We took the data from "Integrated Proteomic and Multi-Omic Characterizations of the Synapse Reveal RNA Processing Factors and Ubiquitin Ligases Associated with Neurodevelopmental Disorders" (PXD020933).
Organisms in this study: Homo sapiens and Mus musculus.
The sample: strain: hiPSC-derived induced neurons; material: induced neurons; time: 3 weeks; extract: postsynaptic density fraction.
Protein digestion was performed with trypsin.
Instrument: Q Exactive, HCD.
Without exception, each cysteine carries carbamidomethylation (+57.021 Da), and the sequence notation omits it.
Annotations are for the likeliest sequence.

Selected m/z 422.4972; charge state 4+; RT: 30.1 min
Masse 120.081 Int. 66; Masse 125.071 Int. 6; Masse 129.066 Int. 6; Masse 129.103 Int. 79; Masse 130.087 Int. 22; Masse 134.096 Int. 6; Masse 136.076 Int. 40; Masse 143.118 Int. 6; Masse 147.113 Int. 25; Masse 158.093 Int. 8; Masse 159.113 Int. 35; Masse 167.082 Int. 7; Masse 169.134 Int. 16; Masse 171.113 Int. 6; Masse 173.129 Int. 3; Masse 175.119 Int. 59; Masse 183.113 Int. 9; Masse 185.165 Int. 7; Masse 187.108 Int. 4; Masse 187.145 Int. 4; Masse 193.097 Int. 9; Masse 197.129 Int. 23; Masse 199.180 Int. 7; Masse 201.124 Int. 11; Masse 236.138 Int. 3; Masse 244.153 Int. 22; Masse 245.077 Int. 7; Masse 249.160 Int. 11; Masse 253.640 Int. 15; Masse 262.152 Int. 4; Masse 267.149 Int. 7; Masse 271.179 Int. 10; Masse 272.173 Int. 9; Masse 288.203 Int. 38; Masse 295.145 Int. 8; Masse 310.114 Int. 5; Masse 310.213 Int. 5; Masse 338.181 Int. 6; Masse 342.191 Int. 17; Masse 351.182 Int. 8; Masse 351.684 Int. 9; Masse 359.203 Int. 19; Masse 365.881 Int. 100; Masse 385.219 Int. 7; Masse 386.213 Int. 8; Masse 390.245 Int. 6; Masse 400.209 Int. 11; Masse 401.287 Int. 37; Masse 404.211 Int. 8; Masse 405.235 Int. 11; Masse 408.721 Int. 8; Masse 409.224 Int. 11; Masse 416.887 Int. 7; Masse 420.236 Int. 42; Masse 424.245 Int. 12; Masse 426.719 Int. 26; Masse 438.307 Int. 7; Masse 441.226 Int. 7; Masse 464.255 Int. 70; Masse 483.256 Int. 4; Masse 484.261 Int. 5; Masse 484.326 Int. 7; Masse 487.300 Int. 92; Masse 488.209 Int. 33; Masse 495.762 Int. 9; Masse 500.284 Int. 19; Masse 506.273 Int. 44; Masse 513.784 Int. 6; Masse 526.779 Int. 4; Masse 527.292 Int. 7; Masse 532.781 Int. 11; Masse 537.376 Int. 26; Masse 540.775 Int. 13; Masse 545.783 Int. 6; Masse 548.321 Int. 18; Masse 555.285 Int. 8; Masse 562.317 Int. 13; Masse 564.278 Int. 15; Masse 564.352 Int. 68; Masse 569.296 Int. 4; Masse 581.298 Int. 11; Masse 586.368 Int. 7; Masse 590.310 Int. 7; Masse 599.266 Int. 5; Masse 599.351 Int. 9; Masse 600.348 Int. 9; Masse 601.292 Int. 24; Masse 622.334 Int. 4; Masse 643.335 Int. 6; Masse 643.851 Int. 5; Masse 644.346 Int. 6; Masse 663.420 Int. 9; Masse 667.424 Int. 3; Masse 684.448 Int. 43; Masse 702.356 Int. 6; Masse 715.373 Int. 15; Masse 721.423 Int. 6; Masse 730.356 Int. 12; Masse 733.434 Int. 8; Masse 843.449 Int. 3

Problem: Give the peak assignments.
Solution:
y1 +R	175.119
y2 +L	288.203
y3 +I	401.287
y4 +Y	564.352
y5 +V	663.420
b3 +RLD	385.219
b6^2+ +REE	400.209
b7^2+ +K	464.255
b8^3+ +P	342.191
b9^2+ +V	562.317
b10^2+ +Y	643.851
y1-NH3	158.093
y2-NH3	271.179
imm(Y)	136.076
b10^2+ iso1	644.346

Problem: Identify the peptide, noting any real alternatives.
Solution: RLDREEKPVYILR, 0.99